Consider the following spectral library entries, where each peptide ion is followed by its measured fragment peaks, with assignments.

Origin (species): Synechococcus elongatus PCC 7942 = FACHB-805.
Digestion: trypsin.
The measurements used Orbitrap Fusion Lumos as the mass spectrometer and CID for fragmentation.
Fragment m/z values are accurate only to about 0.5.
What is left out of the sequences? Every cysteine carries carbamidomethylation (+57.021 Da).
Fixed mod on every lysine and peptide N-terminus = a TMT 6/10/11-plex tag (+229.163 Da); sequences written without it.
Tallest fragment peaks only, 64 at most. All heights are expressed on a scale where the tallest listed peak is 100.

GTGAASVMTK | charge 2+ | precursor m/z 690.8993
673.47 = 100 / 1223.80 = 63 / 681.98 = 59 <prec-H2O^2+> / 516.33 = 56 <b4> / 1224.73 = 53 /
1225.72 = 52 / 608.47 = 51 <y3> / 376.30 = 50 <y1> / 1226.71 = 50 / 794.54 = 45 <y5> /
630.46 = 44 / 587.39 = 44 <b5> / 534.39 = 44 / 672.48 = 42 / 674.48 = 39 /
681.27 = 37 / 489.42 = 35 / 669.03 = 35 / 477.37 = 34 <y2> / 230.17 = 34 /
682.69 = 32 / 773.57 = 30 <b7> / 1227.81 = 25 / 1221.85 = 25 / 865.62 = 25 <y6> /
707.60 = 24 <y4> / 993.67 = 23 <y8> / 1222.80 = 23 / 533.44 = 23 / 472.35 = 23 /
488.40 = 23 <a4> / 473.40 = 22 / 904.57 = 22 <b8> / 1151.71 = 20 / 659.88 = 19 /
657.77 = 19 / 359.25 = 17 / 755.48 = 17 <b7-H2O> / 515.36 = 16 / 612.13 = 15 /
1205.77 = 15 / 358.33 = 15 <y1-H2O> / 1022.70 = 15 / 611.01 = 15 / 1023.65 = 15 /
1005.61 = 14 <b9> / 795.56 = 13 <y5 isotope> / 517.41 = 13 <b4 isotope> / 535.42 = 13 / 609.38 = 13 <y3 isotope> /
500.44 = 13 / 906.67 = 13 / 1220.85 = 12 / 330.29 = 12 / 658.58 = 12 /
951.57 = 12 / 589.56 = 12 / 518.50 = 12 / 445.31 = 12 <b3> / 588.45 = 11 <b5 isotope> /
866.59 = 11 <y6 isotope> / 1094.71 = 10 <y9> / 905.54 = 10 <b8 isotope> / 791.49 = 10
Match confidence: very strong, 99%

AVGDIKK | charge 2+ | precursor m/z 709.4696
676.66 = 100 / 691.48 = 92 / 692.51 = 30 / 572.42 = 29 <b4> / 846.71 = 28 <y3> /
423.97 = 25 / 376.34 = 25 <y1> / 523.42 = 24 / 677.59 = 21 / 1260.94 = 19 /
1262.90 = 18 / 1263.90 = 16 / 667.67 = 15 / 230.17 = 14 / 1261.91 = 14 /
847.70 = 13 <y3 isotope> / 700.69 = 12 <prec-H2O^2+> / 631.77 = 12 / 630.83 = 12 / 1018.79 = 12 <y5> /
699.70 = 12 / 594.52 = 11 / 632.66 = 10 / 690.51 = 10 / 301.25 = 9 <b1> /
559.62 = 7 <y6^2+> / 573.41 = 7 <b4 isotope> / 733.70 = 7 <y2> / 1259.93 = 6 / 1117.80 = 6 <y6> /
1264.88 = 6 / 400.35 = 6 <b2> / 524.43 = 6 / 1188.89 = 6 / 648.48 = 5 /
1019.78 = 5 <y5 isotope> / 522.17 = 5 / 377.36 = 4 <y1 isotope> / 668.61 = 4 / 1042.71 = 4 <b6> /
675.64 = 3 / 685.50 = 3 <b5> / 701.57 = 3 / 552.39 = 3 / 595.46 = 3 /
647.56 = 3 / 678.61 = 3 / 473.45 = 3 / 1189.87 = 3 / 273.25 = 3 <a1> /
551.42 = 3 / 558.54 = 3 / 845.68 = 3 / 689.60 = 3 / 693.44 = 3 /
1118.88 = 3 <y6 isotope> / 961.81 = 3 <y4> / 1043.72 = 3 <b6 isotope> / 372.36 = 3 <a2> / 943.53 = 3 /
686.68 = 3 / 480.39 = 2 / 509.79 = 2 / 623.45 = 2
Match confidence: very strong, 99%